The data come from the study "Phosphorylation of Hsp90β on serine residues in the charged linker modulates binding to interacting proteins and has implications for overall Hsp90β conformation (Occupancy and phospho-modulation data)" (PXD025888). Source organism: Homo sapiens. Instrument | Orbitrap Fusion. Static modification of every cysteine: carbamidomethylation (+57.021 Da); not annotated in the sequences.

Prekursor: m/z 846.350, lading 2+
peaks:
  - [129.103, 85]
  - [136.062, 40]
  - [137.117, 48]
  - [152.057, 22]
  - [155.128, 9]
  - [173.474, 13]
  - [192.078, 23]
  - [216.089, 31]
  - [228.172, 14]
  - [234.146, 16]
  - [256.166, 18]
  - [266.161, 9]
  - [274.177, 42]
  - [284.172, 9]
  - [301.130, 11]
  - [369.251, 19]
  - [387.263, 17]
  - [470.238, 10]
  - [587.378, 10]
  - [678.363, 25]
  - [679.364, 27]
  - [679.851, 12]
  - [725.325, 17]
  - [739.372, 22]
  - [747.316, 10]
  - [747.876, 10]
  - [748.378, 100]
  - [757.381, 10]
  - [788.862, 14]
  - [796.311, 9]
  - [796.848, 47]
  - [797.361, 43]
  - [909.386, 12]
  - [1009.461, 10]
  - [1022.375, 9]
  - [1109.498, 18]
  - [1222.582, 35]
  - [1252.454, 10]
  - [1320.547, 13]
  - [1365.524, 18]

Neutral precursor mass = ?
The m/z less the proton mass (1.00728), all multiplied by 2, is 1690.685 Da.

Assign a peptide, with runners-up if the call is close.
HK[Label:13C(6)15N(2)]LTVS[Phospho]DGES[Phospho]GEEK[Label:13C(6)15N(2)], 95%

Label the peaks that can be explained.
mz,ion
137.117,y1-H2O+
155.128,y1+
256.166,b2-H2O+
266.161,y2-H2O+
274.177,b2+
284.172,y2+
369.251,b3-H2O+
387.263,b3+
470.238,y4+
587.378,b5+
725.325,y7-H3PO4+
797.361,p-H3PO4++
1320.547,y12-H3PO4+

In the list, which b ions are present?
b2, b3 and b5.

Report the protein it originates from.
Transcriptional regulator ATRX (ATRX, P46100), residues 1343 to 1356.